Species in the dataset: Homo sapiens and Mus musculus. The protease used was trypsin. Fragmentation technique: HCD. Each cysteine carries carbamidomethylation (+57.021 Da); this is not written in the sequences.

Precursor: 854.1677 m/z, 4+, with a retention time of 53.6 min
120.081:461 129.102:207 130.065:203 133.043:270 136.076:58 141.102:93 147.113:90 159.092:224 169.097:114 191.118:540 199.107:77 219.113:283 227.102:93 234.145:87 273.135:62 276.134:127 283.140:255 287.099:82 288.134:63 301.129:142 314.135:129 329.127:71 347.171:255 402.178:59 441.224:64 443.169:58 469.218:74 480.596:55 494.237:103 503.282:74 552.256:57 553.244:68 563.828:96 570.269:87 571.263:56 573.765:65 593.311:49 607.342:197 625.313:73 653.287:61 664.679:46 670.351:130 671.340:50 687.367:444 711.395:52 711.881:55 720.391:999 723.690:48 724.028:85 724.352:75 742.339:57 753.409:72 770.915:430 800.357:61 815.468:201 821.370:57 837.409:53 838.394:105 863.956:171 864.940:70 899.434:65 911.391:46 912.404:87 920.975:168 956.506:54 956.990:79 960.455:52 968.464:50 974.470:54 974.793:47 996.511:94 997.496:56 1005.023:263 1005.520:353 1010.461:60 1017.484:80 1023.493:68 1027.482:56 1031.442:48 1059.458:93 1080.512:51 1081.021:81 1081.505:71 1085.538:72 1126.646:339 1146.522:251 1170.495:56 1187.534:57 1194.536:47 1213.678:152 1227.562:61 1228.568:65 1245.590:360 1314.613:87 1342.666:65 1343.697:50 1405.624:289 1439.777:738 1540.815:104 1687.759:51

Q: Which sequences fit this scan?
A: AFQFVETHGEVCPANWTPESPTIKPSPTASK
Confidence: 99%
Runners-up: none close

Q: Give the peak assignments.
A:
120.081  imm(F)
129.102  y1-H2O
133.043  imm(C(cam))
141.102  internal PA-CO
147.113  y1
159.092  imm(W)
169.097  internal PA
191.118  a2
199.107  internal TP
219.113  b2
227.102  internal PE
234.145  y2
273.135  internal NW-CO
276.134  internal FQ
283.140  internal PAN
288.134  internal WT
301.129  internal NW
314.135  internal PES
329.127  internal CPA
347.171  b3
402.178  internal NWT
443.169  internal CPAN
469.218  internal PANW
480.596  y14^3+
494.237  b4
503.282  y5
563.828  y11^2+
570.269  internal PANWT
573.765  b10^2+
593.311  b5
607.342  y12^2+
670.351  y19^3+
687.367  y7
711.881  y14-NH3^2+
720.391  y14^2+
723.690  y20^3+
724.028  y20^3+ 13C
770.915  y15^2+
815.468  y8
863.956  y16^2+
920.975  y17^2+
960.455  b8
996.511  y19-NH3^2+
1005.023  y19^2+
1005.520  y19^2+ 13C
1017.484  b9
1126.646  y11
1146.522  b10
1213.678  y12
1228.568  b11-NH3
1245.590  b11
1405.624  b12
1439.777  y14
1540.815  y15
1687.759  b15

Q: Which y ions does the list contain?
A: y1, y2, y5, y7, y8, y11, y12, y14, y15, y16, y17, y19 and y20.

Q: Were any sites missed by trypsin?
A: None were missed.

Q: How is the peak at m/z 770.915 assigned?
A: The peak at m/z 770.915 is assigned to y15^2+, which represents the last 15 residues (TPESPTIKPSPTASK), charge 2+.